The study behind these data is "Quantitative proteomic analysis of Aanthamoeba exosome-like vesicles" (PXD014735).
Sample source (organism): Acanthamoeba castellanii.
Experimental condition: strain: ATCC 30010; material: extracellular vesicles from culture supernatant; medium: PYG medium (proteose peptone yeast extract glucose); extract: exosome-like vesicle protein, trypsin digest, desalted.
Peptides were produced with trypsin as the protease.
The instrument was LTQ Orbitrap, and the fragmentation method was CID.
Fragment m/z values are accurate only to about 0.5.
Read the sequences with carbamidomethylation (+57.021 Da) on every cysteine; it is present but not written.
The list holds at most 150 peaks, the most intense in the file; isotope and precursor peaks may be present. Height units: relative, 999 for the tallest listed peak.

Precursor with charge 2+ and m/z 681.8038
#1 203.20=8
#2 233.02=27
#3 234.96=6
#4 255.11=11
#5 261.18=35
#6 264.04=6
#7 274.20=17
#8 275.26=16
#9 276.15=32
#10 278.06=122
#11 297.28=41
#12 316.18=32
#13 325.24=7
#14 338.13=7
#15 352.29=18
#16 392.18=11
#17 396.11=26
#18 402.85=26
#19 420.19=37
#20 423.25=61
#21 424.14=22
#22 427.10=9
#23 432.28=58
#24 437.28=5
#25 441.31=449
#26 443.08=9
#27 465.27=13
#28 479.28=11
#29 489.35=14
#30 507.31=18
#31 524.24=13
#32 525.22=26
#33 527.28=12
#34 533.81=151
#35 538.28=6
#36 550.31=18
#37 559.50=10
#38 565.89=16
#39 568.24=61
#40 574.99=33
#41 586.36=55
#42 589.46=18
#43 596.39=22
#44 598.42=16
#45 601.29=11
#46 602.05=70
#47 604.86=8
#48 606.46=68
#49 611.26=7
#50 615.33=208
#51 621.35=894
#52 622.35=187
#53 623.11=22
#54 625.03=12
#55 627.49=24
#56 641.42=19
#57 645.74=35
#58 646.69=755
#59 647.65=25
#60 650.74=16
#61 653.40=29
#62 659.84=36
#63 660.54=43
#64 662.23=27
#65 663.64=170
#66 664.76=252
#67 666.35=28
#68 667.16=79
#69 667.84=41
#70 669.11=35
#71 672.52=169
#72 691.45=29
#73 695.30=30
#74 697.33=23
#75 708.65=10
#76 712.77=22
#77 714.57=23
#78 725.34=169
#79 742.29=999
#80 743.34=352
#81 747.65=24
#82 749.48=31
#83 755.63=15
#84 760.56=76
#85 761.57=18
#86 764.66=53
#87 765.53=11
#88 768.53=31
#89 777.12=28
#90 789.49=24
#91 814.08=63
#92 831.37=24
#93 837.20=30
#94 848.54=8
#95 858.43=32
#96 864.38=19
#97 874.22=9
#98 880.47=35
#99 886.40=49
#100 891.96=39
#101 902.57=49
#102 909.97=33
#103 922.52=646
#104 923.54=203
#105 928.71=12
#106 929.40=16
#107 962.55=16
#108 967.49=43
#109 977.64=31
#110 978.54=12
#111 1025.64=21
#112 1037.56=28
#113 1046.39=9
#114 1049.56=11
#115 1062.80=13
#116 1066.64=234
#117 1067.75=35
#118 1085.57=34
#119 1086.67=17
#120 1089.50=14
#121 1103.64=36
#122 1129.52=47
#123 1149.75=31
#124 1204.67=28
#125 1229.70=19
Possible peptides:
  NYYPGFPQVYD | 0.99
Mass error: +0.2 ppm; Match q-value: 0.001; Protein match: Inosineuridine preferring nucleoside hydrolase family protein (ACA1_391430, L8GQ41); Protein positions: 168-178; Organism: Acanthamoeba castellanii; Measured neutral mass: 1361.593 Da; Termini: one end was not made by the enzyme
Fragment matches: 297.28 -> y2, 396.11 -> y3, 621.35 -> y5, 768.53 -> y6, 922.52 -> y8, 1085.57 -> y9, 278.06 -> b2, 441.31 -> b3, 742.29 -> b6, 967.49 -> b8, 1066.64 -> b9, 261.18 -> b2-NH3, 423.25 -> b3-H2O, 725.34 -> b6-NH3, 672.52 -> parent-H2O++, 622.35 -> y5 isotope, 743.34 -> b6 isotope, 923.54 -> y8 isotope, 1067.75 -> b9 isotope, 1086.67 -> y9 isotope